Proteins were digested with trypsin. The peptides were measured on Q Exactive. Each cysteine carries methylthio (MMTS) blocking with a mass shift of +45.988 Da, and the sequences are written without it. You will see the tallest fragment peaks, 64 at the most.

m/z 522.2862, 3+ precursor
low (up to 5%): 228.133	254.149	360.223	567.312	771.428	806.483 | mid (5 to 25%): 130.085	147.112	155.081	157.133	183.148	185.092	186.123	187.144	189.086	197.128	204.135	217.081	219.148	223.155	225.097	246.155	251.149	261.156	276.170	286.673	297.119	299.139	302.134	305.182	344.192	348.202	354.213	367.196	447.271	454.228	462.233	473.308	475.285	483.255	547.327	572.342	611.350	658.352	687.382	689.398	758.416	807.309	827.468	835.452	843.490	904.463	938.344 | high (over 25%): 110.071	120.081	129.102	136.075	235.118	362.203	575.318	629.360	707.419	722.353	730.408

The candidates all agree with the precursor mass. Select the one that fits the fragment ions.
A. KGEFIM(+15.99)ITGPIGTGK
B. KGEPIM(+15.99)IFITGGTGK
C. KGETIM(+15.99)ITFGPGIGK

It's A: KGEFIM(+15.99)ITGPIGTGK. Matched b and y ions stand at 14 for A, 5 for B and 4 for C.

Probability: 99%
Fragment assignments:
mz,ion
120.08,F immonium
129.10,y1-H2O
130.09,y1-NH3
147.11,y1
186.12,b2
204.14,y2
286.67,y6^2+
305.18,y3
344.19,y4-H2O
362.20,y4
462.23,b4
475.29,y5
547.33,a5
572.34,y6
575.32,b5
611.35,y7-H2O
629.36,y7
658.35,b6-CH4SO
722.35,b6
730.41,y8
843.49,y9